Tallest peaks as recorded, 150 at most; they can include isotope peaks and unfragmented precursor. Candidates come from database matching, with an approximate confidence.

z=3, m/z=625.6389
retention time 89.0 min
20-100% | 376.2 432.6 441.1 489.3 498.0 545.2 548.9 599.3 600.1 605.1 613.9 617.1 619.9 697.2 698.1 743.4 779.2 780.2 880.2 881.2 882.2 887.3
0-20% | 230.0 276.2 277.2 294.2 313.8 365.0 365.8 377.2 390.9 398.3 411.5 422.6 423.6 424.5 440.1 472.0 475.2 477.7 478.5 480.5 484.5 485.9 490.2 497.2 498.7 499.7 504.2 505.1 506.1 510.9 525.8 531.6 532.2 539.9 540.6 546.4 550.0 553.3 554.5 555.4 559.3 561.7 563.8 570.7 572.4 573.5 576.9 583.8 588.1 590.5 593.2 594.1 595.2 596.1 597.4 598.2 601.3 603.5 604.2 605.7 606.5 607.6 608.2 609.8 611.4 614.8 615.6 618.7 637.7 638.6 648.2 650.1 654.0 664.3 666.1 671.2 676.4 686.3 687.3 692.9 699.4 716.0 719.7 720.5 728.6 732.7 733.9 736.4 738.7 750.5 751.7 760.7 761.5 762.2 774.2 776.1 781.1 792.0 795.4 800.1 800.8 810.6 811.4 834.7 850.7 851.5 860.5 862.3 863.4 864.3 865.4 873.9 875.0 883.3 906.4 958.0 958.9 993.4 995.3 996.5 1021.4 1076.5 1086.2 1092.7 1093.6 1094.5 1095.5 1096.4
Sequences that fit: {"[+229.1629]-TAEYTSITDC[+57.0215]IDTR": "near certain, 99%"}
Modified residues: a TMT 6/10/11-plex tag on the N-terminus and carbamidomethylation on C10
Chemical formula: C75[13C]4H128N19[15N]O30S
Theoretical neutral mass: 1873.8930 Da
Mass error: +1.0 ppm
Intensity explained: 27%
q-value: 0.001
Assigned peaks: 276.2: y2 | 390.9: y3 | 489.3: b7-H2O²⁺ | 497.2: y8²⁺ | 504.2: y4 | 548.9: b8²⁺ | 597.4: b9-H2O²⁺ | 606.5: b9²⁺ | 619.9: p-H2O³⁺ | 664.3: y5 | 686.3: b10²⁺ | 779.2: y6 | 780.2: y6 13C | 795.4: b5 | 864.3: b6-H2O | 880.2: y7 | 993.4: y8 | 995.3: b7 | 996.5: b7 13C | 1096.4: b8

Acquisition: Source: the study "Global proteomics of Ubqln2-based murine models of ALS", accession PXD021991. Species in the dataset: Homo sapiens and Mus musculus. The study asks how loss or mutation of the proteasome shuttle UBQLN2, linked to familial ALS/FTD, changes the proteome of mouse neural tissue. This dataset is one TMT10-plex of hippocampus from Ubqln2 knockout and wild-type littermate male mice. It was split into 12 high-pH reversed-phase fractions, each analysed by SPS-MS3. Experimental condition: material: hippocampus; tmt channels: Ubqln2 knockout and wild type littermates mixed; method: TMT10-plex SPS-MS3, Orbitrap Fusion; fraction: 9. Enzymatic digestion was performed using trypsin. Frag. method: CID. Expect fragment mass errors of up to 0.5 m/z.